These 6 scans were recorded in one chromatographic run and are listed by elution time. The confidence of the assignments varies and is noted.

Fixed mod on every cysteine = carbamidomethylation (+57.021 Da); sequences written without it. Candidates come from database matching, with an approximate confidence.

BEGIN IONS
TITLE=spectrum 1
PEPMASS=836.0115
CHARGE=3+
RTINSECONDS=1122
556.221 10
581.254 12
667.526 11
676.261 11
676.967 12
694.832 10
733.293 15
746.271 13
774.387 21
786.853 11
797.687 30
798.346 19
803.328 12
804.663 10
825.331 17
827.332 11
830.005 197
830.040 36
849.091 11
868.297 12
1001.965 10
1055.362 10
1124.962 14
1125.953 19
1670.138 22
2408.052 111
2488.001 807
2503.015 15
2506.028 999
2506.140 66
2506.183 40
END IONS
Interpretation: QESCS(ph)PHHPQVLAQQGSGSS(ph)PK
Reliability: outside chance
Other candidates: QESCS(ph)PHHPQVLAQQGSGS(ph)SPK - outside chance; QESCS(ph)PHHPQVLAQQGS(ph)GSSPK - outside chance; QES(ph)CSPHHPQVLAQQGSGSS(ph)PK - outside chance
Too few site-determining ions to place the modification firmly.
Peak labels (top candidate): {"y8": 827.332, "p-H2O+++": 830.005, "y20++": 1124.962, "p": 2506.028}

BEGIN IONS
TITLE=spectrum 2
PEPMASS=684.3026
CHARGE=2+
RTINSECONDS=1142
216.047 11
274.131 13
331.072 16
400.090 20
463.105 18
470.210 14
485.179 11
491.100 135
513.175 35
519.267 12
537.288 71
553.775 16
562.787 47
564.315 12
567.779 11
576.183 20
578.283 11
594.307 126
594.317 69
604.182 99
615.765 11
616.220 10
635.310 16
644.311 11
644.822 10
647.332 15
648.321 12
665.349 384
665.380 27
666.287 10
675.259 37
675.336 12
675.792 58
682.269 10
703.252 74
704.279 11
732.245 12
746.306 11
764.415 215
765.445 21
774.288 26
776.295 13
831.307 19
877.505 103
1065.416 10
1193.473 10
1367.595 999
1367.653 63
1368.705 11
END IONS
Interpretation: Y(ph)SCLVAGPHQR
Reliability: secure
Monoisotopic mass: 1366.5853 Da; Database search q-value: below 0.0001; Source protein: DNA-directed RNA polymerase I subunit RPA43 (POLR1F, Q3B726)
Peak labels: {"b2": 331.072, "a3": 463.105, "b3": 491.100, "y9++": 519.267, "y4": 537.288, "y10-H2O++": 553.775, "y10++": 562.787, "y5": 594.307, "b4": 604.182, "p-H3PO4++": 635.310, "y6-NH3": 648.321, "y6": 665.349, "a5": 675.259, "p-NH3++": 675.792, "b5": 703.252, "y7": 764.415, "b6": 774.288, "b7": 831.307, "y8": 877.505, "b9": 1065.416, "b10": 1193.473, "p": 1367.595}

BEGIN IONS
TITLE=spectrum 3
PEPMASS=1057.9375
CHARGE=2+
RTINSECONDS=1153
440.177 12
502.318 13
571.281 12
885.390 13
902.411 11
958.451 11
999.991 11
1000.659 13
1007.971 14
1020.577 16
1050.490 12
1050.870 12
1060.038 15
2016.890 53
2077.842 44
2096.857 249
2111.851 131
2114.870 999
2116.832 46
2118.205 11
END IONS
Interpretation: ESEDDLNKES(ph)EEEVGPTK
Reliability: outside chance
Other candidates: ESEDDLNKESEEEVGPT(ph)K - outside chance; ES(ph)EDDLNKESEEEVGPTK - outside chance
Too few site-determining ions to place the modification firmly.
Peak labels (top candidate): {"y15++": 885.390, "p": 2114.870}

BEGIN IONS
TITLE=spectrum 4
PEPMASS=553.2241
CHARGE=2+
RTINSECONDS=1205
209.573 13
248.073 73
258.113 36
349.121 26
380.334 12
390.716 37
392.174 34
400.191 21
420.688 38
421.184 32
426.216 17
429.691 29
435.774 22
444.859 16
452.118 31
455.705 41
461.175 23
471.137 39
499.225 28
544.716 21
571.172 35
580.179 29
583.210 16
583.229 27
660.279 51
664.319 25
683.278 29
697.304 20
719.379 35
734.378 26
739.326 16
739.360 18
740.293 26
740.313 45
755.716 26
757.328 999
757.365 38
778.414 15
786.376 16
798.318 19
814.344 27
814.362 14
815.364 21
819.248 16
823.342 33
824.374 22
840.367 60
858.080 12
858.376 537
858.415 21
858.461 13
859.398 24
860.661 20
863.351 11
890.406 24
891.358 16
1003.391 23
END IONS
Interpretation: SCTPY(ph)ELR
Reliability: probable
Monoisotopic mass: 1104.4311 Da; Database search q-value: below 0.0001; Source protein: DNA damage-binding protein 2 (DDB2, Q92466)
Peak labels: {"b2": 248.073, "b3": 349.121, "y6-H2O++": 420.688, "y6-NH3++": 421.184, "y6++": 429.691, "p-NH3++": 544.716, "y4": 660.279, "y5-H2O": 739.326, "y5-NH3": 740.293, "y5": 757.328, "y6-H2O": 840.367, "y6": 858.376}

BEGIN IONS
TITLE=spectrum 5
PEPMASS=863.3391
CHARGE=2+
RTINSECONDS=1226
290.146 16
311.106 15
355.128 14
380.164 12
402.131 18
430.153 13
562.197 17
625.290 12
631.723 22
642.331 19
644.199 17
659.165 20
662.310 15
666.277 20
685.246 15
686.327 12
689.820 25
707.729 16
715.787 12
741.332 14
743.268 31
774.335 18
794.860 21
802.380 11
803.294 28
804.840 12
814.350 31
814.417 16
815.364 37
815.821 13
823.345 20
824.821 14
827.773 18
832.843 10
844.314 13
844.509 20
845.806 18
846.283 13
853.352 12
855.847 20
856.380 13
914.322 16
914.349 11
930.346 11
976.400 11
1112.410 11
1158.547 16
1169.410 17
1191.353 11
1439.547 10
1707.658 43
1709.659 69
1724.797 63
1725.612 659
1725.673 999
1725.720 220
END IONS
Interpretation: LQDEANY(ph)HLYGS(ph)R
Reliability: uncertain
Other candidates: LQDEANY(ph)HLY(ph)GSR - outside chance
Too few site-determining ions to place the modification firmly.
Source protein: Receptor-interacting serine/threonine-protein kinase 1 (RIPK1, Q13546)
Peak labels (top candidate): {"y4": 562.197, "y10++": 685.246, "p-H3PO4++": 814.350, "b7": 914.322, "y8": 1169.410, "p": 1725.673}

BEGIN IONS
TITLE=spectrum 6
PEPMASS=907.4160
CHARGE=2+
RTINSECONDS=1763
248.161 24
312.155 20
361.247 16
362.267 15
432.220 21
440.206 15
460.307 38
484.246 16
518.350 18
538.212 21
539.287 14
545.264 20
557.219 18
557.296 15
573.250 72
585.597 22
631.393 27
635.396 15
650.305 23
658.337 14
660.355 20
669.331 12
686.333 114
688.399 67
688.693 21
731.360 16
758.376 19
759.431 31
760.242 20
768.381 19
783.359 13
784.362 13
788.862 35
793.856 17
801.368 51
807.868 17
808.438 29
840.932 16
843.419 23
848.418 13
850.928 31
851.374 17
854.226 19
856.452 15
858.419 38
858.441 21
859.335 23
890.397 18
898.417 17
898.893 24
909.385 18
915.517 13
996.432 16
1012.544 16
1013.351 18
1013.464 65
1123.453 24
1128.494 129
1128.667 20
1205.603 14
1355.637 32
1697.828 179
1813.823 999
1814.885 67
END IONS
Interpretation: LSEENIDSS(ph)AGNGVLTK
Reliability: uncertain
Other candidates: LSEENIDS(ph)SAGNGVLTK - outside chance
Too few site-determining ions to place the modification firmly.
Source protein: RAB11-binding protein RELCH (RELCH, Q9P260)
Peak labels (top candidate): {"y2": 248.161, "b3-H2O": 312.155, "y3": 361.247, "y4": 460.307, "b5": 573.250, "a6": 658.337, "b6": 686.333, "y7": 688.399, "y15-H3PO4++": 758.376, "y8": 759.431, "b7-H2O": 783.359, "b7-H2O isotope": 784.362, "b7": 801.368, "p-H3PO4++": 858.419, "p-H2O++": 898.417, "p-NH3++": 898.893, "y10-NH3": 996.432, "y10": 1013.464, "y11": 1128.494, "y13": 1355.637, "p": 1813.823}

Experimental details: Species of origin: Homo sapiens. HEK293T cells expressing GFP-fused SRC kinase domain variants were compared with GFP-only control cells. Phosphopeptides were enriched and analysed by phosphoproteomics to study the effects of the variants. The peptides come from proteins digested with trypsin.